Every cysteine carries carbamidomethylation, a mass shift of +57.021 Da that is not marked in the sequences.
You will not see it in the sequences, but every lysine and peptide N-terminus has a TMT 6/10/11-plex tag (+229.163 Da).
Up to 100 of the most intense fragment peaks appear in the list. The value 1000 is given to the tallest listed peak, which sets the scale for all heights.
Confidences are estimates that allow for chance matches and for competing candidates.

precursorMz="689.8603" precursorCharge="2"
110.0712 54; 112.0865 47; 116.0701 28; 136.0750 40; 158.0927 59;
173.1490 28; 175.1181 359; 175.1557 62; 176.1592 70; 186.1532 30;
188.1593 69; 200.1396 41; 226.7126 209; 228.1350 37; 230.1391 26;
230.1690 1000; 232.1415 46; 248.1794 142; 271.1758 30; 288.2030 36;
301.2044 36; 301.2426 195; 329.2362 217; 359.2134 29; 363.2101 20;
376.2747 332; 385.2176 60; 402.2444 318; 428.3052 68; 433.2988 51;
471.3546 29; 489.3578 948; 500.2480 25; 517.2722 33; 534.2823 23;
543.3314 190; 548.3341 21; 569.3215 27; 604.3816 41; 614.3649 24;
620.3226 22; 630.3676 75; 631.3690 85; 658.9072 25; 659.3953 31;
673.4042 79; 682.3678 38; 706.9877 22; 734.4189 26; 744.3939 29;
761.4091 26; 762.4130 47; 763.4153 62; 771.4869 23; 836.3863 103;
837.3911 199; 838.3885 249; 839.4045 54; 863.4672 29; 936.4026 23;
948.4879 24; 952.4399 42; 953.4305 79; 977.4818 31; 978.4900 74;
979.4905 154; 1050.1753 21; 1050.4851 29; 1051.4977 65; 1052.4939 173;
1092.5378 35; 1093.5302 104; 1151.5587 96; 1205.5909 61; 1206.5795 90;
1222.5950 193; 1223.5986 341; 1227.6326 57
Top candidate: VVDSMTDNLR 0.99
Molecular formula: C54[13C]4H100N15[15N]O20S
Calculated mass: 1377.7125 Da
Explained intensity: 36%
Bond coverage: 9 of 9
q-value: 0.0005
Neutral mass: 1377.706 Da
Residues the ladder does not order: none
Assigned peaks: 230.1690 [cleaved tag], 175.1181 [y1], 402.2444 [y3], 329.2362 [b1], 301.2426 [a1], 543.3314 [b3], 836.3863 [y7], 630.3676 [b4], 428.3052 [b2], 385.2176 [y3-NH3], 158.0927 [y1-NH3], 112.0865 [imm. R-NH3], 288.2030 [y2], 517.2722 [y4], 977.4818 [b7], 271.1758 [y2-NH3], 1050.4851 [y9], 761.4091 [b5], 500.2480 [y4-NH3]

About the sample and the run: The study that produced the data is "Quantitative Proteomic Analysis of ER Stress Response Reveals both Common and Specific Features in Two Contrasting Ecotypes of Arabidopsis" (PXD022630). Species of origin: Arabidopsis thaliana. Proteins were proteolysed with trypsin. Precursors were fragmented using HCD; instrument: Q Exactive.